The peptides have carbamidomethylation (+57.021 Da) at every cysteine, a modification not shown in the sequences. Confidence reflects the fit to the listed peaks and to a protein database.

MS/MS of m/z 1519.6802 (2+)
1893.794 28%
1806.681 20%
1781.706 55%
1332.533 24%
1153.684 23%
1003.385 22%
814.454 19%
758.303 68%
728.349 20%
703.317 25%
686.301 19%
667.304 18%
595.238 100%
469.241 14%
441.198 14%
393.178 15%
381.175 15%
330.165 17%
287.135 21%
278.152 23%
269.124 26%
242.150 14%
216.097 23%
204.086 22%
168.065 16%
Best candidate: ASQLSSELDTLITDTMSELNMYSDDMK
Conf.: 90%
Runners-up: nothing close
Mods: none | Calculated monoisotopic mass: 3037.3454 Da | Error: +0.2 ppm | Backbone bonds with an ion: 9 of 26 | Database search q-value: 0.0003 | Organism: Salmo salar | Measured neutral mass: 3037.346 Da
Ion assignments:
mz,ion
278.152,y2 +MK
393.178,y3 +D
595.238,y5 +SD
758.303,y6 +Y
1003.385,y8 +NM
1332.533,y11 +SEL
1893.794,y16
287.135,b3 +ASQ
703.317,b7
269.124,b3-H2O
469.241,b5-H2O
686.301,b7-NH3
216.097,internal SQ
242.150,internal QL
330.165,internal SEL

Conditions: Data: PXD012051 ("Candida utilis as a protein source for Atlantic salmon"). Biological source: Salmo salar. Recorded for this sample: material: blood plasma. Peptides were generated by digestion with trypsin. Source instrument: Q Exactive.